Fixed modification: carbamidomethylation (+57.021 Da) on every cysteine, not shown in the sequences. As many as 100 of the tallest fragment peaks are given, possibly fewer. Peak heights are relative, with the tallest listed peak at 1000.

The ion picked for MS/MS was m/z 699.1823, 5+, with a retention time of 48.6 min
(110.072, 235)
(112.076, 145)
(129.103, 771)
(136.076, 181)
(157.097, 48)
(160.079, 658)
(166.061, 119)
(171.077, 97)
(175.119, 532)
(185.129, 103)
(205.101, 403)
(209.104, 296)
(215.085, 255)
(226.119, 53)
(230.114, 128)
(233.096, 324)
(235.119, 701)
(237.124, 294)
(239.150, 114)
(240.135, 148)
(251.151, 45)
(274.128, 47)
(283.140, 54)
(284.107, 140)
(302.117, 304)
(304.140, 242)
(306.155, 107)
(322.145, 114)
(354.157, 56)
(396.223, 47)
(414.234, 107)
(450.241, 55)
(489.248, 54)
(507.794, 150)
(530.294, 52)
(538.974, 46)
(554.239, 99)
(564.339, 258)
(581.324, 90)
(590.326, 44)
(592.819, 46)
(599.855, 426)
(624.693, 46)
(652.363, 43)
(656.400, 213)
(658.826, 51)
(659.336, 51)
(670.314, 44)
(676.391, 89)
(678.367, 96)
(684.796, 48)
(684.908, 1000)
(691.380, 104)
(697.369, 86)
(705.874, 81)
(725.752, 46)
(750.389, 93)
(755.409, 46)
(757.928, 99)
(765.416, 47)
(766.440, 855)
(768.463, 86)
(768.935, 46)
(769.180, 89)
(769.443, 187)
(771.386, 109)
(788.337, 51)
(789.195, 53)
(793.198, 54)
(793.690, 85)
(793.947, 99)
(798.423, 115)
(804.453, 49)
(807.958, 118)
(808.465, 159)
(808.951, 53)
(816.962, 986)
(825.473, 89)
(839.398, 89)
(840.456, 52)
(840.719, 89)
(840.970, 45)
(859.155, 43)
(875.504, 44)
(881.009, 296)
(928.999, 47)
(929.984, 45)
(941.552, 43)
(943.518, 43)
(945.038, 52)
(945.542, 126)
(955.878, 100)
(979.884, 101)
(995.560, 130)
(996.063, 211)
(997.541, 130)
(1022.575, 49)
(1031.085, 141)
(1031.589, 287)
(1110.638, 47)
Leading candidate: [Carbamyl]-MTSPPAYKVGDKIATQKTYGLALAKLGRANER
Match confidence: 0.75
Alternative assignments: MTSPPAYK[Carbamyl]VGDKIATQKTYGLALAKLGRANER, probability 0.10; MTSPPAYKVGDK[Carbamyl]IATQKTYGLALAKLGRANER, probability 0.05
The peaks do not settle the modification site.
Organism: Homo sapiens
Neutral mass: 3490.875 Da
Assignments under the best match:
  175.119 y1
  489.248 y4
  507.794 y9(2+)
  564.339 y10(2+)
  599.855 y11(2+)
  656.400 y12(2+)
  684.908 y13(2+)
  766.440 y14(2+)
  816.962 y15(2+)
  881.009 y16(2+)
  945.038 y17(2+)
  995.560 y18(2+)
  1031.085 y19(2+)
  825.473 y23(3+)
  798.423 y7-17
  997.541 y9-17
  1110.638 y10-17
  676.391 y13-17(2+)
  757.928 y14-17(2+)
  807.958 y15-18(2+)
  1022.575 y19-17(2+)
  414.234 GDKI internal
  136.076 imm(Y)
  808.465 y15-18(2+) M+1
  996.063 y18(2+) M+1
  1031.589 y19(2+) M+1

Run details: The sample under study is from Homo sapiens. enzyme=trypsin. Fragmentation technique: HCD.